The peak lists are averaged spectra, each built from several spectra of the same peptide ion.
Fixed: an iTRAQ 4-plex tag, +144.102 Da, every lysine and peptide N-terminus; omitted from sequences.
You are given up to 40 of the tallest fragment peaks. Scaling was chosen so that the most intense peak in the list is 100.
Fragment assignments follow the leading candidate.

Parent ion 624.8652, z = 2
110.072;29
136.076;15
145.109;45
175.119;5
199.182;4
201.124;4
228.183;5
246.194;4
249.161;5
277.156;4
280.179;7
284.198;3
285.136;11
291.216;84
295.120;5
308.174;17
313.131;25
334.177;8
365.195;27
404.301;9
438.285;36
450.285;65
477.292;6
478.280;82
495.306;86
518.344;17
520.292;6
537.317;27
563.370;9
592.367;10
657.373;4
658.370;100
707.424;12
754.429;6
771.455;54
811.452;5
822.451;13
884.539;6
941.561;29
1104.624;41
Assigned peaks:
291.216  y1+ +K
438.285  y2+ +F
495.306  y3+ +G
658.370  y4+ +Y
771.455  y5+ +I
884.539  y6+ +I
941.561  y7+ +G
308.174  b1+ +Y
365.195  b2+ +G
478.280  b3+ +I
754.429  b5+ +IY
811.452  b6+ +G
477.292  y3-H2O+
280.179  a1+
450.285  a3+
249.161  IY-CO internal
277.156  IY internal
284.198  GII internal
334.177  IYG internal
136.076  imm Y
145.109  whole tag
What it could be:
  YGIIYGFK [99%]
Molecular formula: C57[13C]6H93N11[15N]2O13
Calculated mass: 1247.7158 Da
Bonds covered: 7 of 7
Source protein: Cytoadherence-linked asexual protein 3.1 (CLAG3.1, O77310)

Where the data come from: The analysed material came from Plasmodium falciparum. The data were collected using HCD fragmentation.